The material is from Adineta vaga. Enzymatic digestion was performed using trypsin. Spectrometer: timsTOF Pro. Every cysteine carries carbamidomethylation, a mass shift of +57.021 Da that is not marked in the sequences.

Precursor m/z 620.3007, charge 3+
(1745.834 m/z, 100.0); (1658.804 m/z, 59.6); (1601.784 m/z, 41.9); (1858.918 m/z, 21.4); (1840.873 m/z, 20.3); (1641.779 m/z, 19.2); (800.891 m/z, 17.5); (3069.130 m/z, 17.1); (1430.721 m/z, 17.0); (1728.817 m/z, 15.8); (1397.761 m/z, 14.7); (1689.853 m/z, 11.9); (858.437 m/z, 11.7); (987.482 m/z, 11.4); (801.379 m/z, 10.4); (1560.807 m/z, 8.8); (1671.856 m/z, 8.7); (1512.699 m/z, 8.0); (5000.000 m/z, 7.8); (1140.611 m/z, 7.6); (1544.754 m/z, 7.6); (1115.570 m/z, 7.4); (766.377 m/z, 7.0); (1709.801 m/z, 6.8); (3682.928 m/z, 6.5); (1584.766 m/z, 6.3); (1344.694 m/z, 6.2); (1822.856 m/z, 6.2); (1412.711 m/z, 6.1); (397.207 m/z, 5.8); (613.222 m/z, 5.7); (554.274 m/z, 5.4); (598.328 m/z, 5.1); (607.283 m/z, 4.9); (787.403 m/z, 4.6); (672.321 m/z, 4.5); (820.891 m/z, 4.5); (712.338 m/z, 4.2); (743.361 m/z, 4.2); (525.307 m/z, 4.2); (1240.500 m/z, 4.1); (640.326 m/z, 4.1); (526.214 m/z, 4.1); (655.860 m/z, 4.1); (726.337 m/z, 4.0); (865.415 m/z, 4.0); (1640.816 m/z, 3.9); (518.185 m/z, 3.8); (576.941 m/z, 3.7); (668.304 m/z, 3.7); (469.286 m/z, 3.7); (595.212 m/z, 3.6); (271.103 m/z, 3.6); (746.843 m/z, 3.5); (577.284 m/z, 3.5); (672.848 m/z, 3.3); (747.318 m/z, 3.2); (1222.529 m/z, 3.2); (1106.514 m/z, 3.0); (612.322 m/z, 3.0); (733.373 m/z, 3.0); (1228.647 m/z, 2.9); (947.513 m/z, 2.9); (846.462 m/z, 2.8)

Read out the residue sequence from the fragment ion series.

The precursor appears at m/z 620.3007 with charge 3+; its neutral mass is 1857.880 Da.

y-ion series, C-terminus onward, starting at 19.018 (water plus a proton):
y(n) 397.207: +378.189 = a gap, not read here
y(n) 525.307: +128.100 = K
y(n) 640.326: +115.019 = D
y(n) 787.403: +147.077 = F
y(n) 858.437: +71.034 = A
y(n) 987.482: +129.045 = E
y(n) 1115.570: +128.088 = K
y(n) 1228.647: +113.077 = L/I
y(n) 1430.721: +202.074 = a gap consistent with A + M, or D + S
y(n) 1544.754: +114.033 = N
y(n) 1601.784: +57.030 = G
y(n) 1658.804: +57.020 = G
y(n) 1745.834: +87.030 = S
Delta (MH+ - last y): 113.05 = A with the terminal +42.01

These singly charged ions give only part of the sequence: [Acetyl]-ASGGN<202.074>LKEAFDK<378.189>. L is written for L/I.

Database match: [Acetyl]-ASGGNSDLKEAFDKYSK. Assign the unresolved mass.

The gap of 202.074 is SD, calculated 202.059.
The gap of 378.189 is YSK, calculated 378.190.
Peptide mass: 1857.874 Da (calculated).

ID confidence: near certain
Peaks accounted for: 397.207 (y3), 525.307 (y4), 613.222 (b7-H2O), 640.326 (y5), 787.403 (y6), 801.379 (y14++), 820.891 (y15-H2O++), 858.437 (y7), 987.482 (y8), 1115.570 (y9), 1228.647 (y10), 1412.711 (y12-H2O), 1430.721 (y12), 1544.754 (y13), 1584.766 (y14-NH3), 1601.784 (y14), 1640.816 (y15-H2O), 1641.779 (y15-NH3), 1658.804 (y15), 1728.817 (y16-NH3), 1745.834 (y16)